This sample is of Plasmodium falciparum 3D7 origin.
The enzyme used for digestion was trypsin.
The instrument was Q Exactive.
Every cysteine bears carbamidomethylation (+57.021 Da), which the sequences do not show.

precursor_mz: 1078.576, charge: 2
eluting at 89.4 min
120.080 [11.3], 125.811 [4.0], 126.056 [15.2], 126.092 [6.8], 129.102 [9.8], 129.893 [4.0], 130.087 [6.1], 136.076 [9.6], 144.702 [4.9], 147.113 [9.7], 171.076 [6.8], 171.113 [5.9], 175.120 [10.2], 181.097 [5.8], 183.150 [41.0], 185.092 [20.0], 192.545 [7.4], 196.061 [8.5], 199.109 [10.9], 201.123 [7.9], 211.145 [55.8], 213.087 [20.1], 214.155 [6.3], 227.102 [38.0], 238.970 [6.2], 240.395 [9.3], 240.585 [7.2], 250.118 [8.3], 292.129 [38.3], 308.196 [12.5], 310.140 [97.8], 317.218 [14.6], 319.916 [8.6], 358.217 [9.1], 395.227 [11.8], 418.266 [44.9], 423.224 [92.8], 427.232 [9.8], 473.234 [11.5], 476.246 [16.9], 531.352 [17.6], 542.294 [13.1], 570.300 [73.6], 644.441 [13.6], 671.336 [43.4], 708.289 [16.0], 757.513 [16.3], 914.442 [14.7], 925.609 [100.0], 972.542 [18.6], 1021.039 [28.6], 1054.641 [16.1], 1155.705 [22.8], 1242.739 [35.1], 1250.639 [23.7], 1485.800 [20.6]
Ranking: {"DPPLFTDQSTEPALLITGIK": 0.99}
Share of listed intensity explained: 79%; Cleavages seen: 15 of 19; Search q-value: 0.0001; Protein match: ATP synthase subunit beta (PF3D7_1235700, Q8I0V2); Location: 168-187; Species: Plasmodium falciparum; Precursor neutral mass: 2155.137 Da; Stretches of unproven order: D1-P2, D7-Q8, P12-A13, G18-I19
Identified fragments: y1 (147.113) | y3 (317.218) | y4 (418.266) | y5 (531.352) | y6 (644.441) | y7 (757.513) | y9 (925.609) | y10 (1054.641) | y11 (1155.705) | y12 (1242.739) | y14 (1485.800) | y18(2+) (972.542) | b2 (213.087) | b3 (310.140) | b4 (423.224) | b5 (570.300) | b6 (671.336) | b8 (914.442) | y1-18 (129.102) | y1-17 (130.087) | b3-18 (292.129) | a2 (185.092) | a4 (395.227) | a5 (542.294) | internal GI (171.113) | internal PL-28 (183.150) | internal EP-28 (199.109) | internal PL (211.145) | internal EP (227.102) | internal PPL (308.196) | imm. F (120.080)